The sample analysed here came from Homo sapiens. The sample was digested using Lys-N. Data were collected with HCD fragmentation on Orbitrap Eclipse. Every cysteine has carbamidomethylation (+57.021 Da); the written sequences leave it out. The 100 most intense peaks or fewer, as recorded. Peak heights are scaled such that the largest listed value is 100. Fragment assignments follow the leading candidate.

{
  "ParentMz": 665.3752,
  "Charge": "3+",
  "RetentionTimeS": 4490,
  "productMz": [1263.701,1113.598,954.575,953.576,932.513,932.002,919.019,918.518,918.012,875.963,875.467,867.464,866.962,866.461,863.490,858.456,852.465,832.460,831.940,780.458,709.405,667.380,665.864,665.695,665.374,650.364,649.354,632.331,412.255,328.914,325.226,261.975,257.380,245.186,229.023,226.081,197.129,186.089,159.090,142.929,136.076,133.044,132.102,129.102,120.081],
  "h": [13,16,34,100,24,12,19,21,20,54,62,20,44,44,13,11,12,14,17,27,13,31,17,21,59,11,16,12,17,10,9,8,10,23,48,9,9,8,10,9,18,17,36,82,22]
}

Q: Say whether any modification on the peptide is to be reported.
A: Modifications to report: none.

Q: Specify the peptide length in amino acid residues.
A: 19 residues in total.

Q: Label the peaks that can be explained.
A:
y9+: 953.576
b17++: 875.467
p+++: 665.374
b17++ isotope: 875.963
b17-H2O++: 866.461
b17-H2O++ isotope: 866.962
y1+: 132.102
y9+ isotope: 954.575
b7+: 667.380
b8+: 780.458
y2+: 245.186
b17-H2O++ 2nd isotope: 867.464
b16++: 831.940
b4+: 412.255
C(cam) immonium: 133.044
y10+: 1113.598
b7-H2O+: 649.354
b9-H2O+: 863.490
b18++: 932.002
int(PV): 197.129
b3+: 325.226

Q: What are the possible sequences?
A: KPVSPGTITCPLRTPGSLL (confidence 0.99)

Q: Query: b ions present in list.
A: b3, b4, b7, b8, b16, b17 and b18.